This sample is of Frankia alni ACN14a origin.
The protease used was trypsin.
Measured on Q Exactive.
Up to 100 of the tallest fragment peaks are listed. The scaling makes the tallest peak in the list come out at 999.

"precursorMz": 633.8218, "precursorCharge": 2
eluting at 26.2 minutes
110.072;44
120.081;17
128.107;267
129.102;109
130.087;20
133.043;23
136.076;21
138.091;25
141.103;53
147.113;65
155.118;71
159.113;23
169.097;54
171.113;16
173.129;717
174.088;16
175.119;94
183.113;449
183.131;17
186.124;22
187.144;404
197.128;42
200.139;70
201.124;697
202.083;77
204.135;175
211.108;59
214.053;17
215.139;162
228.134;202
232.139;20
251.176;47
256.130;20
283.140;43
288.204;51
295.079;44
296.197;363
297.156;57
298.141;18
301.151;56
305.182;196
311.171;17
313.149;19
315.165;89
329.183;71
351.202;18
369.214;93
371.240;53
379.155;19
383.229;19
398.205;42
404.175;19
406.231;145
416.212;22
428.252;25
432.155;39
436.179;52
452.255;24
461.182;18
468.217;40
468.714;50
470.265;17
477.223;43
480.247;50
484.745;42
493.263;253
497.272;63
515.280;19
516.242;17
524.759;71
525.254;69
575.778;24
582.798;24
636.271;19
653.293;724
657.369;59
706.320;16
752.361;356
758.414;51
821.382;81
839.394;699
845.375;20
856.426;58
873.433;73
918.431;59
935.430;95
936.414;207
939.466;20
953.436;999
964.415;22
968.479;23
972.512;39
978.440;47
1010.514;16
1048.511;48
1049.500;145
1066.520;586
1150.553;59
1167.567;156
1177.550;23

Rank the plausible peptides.
VTLNSVC(cam)STTGK
Chance of being right: 0.99

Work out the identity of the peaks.
129.10 [y1-H2O], 130.09 [y1-NH3], 133.04 [imm(C(cam))], 147.11 [y1], 173.13 [a2], 174.09 [int NS-CO], 183.11 [b2-H2O], 186.12 [y2-H2O], 187.14 [int TL-CO], 197.13 [int TL-H2O], 200.14 [int LN-CO], 201.12 [b2], 202.08 [int NS], 204.14 [y2], 215.14 [int TL], 228.13 [int LN], 283.14 [int NSV-H2O], 296.20 [b3-H2O], 297.16 [int LNS-H2O], 301.15 [int NSV], 305.18 [y3], 311.17 [int TLN-H2O], 315.17 [int LNS], 329.18 [int TLN], 406.23 [y4], 416.21 [int TLNS], 428.25 [b4], 461.18 [int NSVC(cam)], 468.22 [y9-H2O^2], 468.71 [y9-NH3^2], 477.22 [y9^2], 493.26 [y5], 497.27 [b5-H2O], 515.28 [b5], 524.76 [y10-H2O^2], 525.25 [y10-NH3^2], 575.78 [y11-NH3^2], 636.27 [y6-NH3], 653.29 [y6], 752.36 [y7], 821.38 [y8-H2O], 839.39 [y8], 935.43 [y9-H2O], 936.41 [y9-NH3], 953.44 [y9], 1048.51 [y10-H2O], 1049.50 [y10-NH3], 1066.52 [y10], 1167.57 [y11]